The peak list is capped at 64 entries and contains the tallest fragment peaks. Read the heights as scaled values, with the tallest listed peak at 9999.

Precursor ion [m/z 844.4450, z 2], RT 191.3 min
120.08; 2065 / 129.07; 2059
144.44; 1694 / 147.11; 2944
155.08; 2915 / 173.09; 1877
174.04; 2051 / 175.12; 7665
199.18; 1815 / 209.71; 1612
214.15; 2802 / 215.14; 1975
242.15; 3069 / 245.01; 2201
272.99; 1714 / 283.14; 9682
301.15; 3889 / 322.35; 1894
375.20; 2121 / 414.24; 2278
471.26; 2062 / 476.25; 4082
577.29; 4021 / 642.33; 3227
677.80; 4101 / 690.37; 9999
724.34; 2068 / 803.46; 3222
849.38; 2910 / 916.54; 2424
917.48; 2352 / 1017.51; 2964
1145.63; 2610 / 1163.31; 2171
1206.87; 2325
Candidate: ATQLENDLILTTNNK
Posterior probability: 99%
Not ruled out: none in contention
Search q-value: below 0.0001
Observed mass: 1686.875 Da
Order not fixed by the main ion series: A1-T2, N6-D7
Fragment assignments: y1 = 147.11, b2-H2O = 155.08, b2 = 173.09, QL-CO internal = 214.15, LT internal = 215.14, QL internal = 242.15, b3-H2O = 283.14, b3 = 301.15, y3 = 375.20, b4 = 414.24, y4 = 476.25, y5 = 577.29, y6 = 690.37, y7 = 803.46, y8 = 916.54, y10 = 1145.63

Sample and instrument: The sample was prepared from Trichoplax sp. H2. Sample details: material: whole animals. Digest: trypsin. The instrument in this experiment was Q Exactive; ions were fragmented by HCD.